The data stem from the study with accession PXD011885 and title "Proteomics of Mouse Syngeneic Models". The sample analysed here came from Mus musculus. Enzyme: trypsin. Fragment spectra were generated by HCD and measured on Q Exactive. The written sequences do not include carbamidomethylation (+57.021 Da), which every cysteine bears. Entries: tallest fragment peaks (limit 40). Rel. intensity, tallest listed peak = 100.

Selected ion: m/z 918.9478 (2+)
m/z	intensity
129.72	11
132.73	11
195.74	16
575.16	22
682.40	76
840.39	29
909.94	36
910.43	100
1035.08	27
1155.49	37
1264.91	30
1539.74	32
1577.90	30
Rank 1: SPGTRPEDEADGKPPQR (60%)
Measured neutral mass: 1835.881 Da
Fragment matches: y6 = 682.40, b8 = 840.39, precursor-H2O^2 = 909.94, precursor-NH3^2 = 910.43, b11 = 1155.49